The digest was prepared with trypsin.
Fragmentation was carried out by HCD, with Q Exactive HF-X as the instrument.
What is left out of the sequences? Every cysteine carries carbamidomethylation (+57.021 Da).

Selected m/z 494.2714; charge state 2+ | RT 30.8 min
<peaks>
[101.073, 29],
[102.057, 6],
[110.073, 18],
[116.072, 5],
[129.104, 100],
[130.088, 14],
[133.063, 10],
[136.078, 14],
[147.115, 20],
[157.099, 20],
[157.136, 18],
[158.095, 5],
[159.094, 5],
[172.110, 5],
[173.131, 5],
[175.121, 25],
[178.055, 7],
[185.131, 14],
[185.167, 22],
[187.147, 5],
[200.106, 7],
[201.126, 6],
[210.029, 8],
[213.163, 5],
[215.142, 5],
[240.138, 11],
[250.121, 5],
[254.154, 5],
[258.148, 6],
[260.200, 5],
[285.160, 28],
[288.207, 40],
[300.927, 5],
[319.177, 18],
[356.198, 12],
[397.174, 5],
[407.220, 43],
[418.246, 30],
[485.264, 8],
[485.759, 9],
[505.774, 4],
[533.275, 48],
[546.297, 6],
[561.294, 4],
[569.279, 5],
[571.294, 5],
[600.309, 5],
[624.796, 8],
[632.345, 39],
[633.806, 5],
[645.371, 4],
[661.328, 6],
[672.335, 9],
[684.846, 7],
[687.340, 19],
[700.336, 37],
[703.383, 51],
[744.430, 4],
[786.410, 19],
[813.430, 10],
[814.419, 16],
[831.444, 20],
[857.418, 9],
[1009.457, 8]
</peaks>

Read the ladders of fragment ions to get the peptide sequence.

Precursor m/z 494.2714 at 2+ works out to 986.528 Da neutral mass.

Here is the y series, read from the C-terminus and starting from water plus a proton (19.018):
y1 175.121: +156.103 = R
y3 319.177: +144.056 = a mass that would fit G + S
y4 418.246: +99.069 = V
y5 533.275: +115.029 = D
y6 632.345: +99.070 = V
y7 703.383: +71.038 = A
y8 831.444: +128.061 = Q
How far from the last y ion to MH+? 156.09 = a mass that would fit R, or G + V

b series, read from the N-terminus, starting from a proton (1.007):
b(n) 157.099: +156.092 = a mass that would fit R, or G + V
b(n) 285.160: +128.061 = Q
b(n) 356.198: +71.038 = A

Combined: [156.092]QAVDV[144.056]R. These steps give only the mass of each gap.

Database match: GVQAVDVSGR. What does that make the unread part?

156.092: GV, 156.090 by calculation
144.056: SG, 144.053 by calculation
Total: 986.515 Da calculated, 986.528 Da from the precursor.

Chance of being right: 99%
Labelled peaks:
| m/z | ion |
|---|---|
| 101.073 | immonium Q |
| 129.104 | a2 |
| 157.099 | b2 |
| 158.095 | y1-NH3 |
| 172.110 | internal QA-CO |
| 175.121 | y1 |
| 200.106 | internal QA |
| 285.160 | b3 |
| 319.177 | y3 |
| 356.198 | b4 |
| 407.220 | y8-H2O++ |
| 418.246 | y4 |
| 485.264 | precursor-H2O++ |
| 485.759 | precursor-NH3++ |
| 533.275 | y5 |
| 632.345 | y6 |
| 703.383 | y7 |
| 813.430 | y8-H2O |
| 814.419 | y8-NH3 |
| 831.444 | y8 |